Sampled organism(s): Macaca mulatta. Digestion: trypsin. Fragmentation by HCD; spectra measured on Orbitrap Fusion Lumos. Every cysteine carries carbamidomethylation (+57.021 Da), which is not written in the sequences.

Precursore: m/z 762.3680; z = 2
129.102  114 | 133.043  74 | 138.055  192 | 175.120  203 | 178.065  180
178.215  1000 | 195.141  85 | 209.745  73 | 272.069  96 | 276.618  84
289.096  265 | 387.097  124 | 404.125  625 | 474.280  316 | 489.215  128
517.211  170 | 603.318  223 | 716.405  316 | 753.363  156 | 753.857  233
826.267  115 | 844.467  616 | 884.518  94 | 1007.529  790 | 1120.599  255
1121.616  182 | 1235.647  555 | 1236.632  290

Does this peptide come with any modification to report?
No modifications to list.

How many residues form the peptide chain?
The peptide has 12 residues.

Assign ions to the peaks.
175.120 y1 +R
474.280 y4 +GNK
603.318 y5 +E
716.405 y6 +L
844.467 y7 +Q
1007.529 y8 +Y
1120.599 y9 +L
1235.647 y10 +D
289.096 b2 +CQ
404.125 b3 +D
517.211 b4 +L
272.069 b2-NH3
387.097 b3-NH3
133.043 a1
489.215 a4
753.363 parent-H2O++
753.857 parent-NH3++

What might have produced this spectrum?
CQDLYQLEGNKR
Est. probability: 99%

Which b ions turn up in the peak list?
b2, b3 and b4.

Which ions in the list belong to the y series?
y1, y4, y5, y6, y7, y8, y9 and y10.